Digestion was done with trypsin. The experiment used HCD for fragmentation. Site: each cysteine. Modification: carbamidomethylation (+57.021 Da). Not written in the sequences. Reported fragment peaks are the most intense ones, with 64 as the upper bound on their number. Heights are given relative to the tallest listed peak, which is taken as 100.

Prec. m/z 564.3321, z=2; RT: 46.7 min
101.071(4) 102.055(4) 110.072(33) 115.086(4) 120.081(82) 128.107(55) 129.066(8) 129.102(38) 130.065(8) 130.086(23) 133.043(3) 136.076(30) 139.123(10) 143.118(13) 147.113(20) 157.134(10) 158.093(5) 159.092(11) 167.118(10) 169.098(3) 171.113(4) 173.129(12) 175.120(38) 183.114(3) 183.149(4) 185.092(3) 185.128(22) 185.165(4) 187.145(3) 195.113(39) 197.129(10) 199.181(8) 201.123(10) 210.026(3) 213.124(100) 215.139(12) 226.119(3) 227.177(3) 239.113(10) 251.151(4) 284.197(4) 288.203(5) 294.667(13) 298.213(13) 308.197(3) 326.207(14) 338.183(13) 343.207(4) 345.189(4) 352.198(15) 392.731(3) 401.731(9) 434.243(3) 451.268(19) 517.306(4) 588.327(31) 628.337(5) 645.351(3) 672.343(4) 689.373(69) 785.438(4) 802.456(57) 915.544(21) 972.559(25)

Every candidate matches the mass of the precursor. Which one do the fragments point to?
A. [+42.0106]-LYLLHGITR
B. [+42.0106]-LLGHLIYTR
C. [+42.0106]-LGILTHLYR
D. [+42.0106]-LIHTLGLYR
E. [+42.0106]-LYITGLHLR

(C)
b and y ions with a match: 2 for A, 5 for B, 13 for C, 4 for D and 3 for E.

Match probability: 99%
Marked peaks:
110.072 immonium H
128.107 a1
136.076 immonium Y
143.118 int(GI-CO)
158.093 y1-NH3
171.113 int(GI)
175.120 y1
185.128 a2
187.145 int(LT-CO)
195.113 b2-H2O
197.129 int(LT-H2O)
199.181 int(IL-CO)
213.124 b2
215.139 int(LT)
227.177 int(IL)
239.113 int(TH)
251.151 int(HL)
284.197 int(GIL)
294.667 y4(2+)
298.213 a3
308.197 b3-H2O
326.207 b3
338.183 y2
345.189 y5(2+)
352.198 int(LTH)
392.731 y6-H2O(2+)
401.731 y6(2+)
434.243 y3-NH3
451.268 y3
588.327 y4
672.343 y5-NH3
689.373 y5
785.438 y6-NH3
802.456 y6
915.544 y7
972.559 y8